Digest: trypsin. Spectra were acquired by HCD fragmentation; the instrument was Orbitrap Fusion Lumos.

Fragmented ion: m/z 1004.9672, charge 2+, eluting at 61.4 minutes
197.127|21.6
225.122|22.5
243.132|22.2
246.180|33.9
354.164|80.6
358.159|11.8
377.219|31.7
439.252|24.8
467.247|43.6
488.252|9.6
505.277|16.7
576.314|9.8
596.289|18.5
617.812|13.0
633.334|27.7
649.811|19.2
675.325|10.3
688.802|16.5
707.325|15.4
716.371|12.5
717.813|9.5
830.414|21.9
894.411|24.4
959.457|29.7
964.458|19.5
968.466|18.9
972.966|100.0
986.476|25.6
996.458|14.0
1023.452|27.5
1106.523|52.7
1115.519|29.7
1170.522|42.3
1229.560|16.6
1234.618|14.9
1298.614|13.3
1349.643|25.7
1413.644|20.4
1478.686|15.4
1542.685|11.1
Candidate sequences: {"(pyro)-EIELEDKFENM(ox)GAQMVK": "70%"}
Observed mass: 2007.920 Da
Fragment annotation:
246.18 → y2 +VK
377.22 → y3 +M
505.28 → y4 +Q
576.31 → y5 +A
633.33 → y6 +G
894.41 → y8 +NM(ox)
1023.45 → y9 +E
1170.52 → y10 +F
1298.61 → y11 +K
649.81 → y11++
1413.64 → y12 +D
707.33 → y12++
1542.69 → y13 +E
225.12 → b2 +(pyro)-EI
354.16 → b3 +E
467.25 → b4 +L
596.29 → b5 +E
986.48 → b8 +DKF
1115.52 → b9 +E
1229.56 → b10 +N
688.80 → b11++ +M(ox)
488.25 → y4-NH3
716.37 → y7-CH4SO
830.41 → y8-CH4SO
959.46 → y9-CH4SO
1106.52 → y10-CH4SO
1234.62 → y11-CH4SO
617.81 → y11-CH4SO++
1349.64 → y12-CH4SO
675.33 → y12-CH4SO++
1478.69 → y13-CH4SO
968.47 → b8-H2O
197.13 → a2
439.25 → a4
972.97 → precursor-CH4SO++
996.46 → precursor-NH3++
243.13 → IE internal
358.16 → LED internal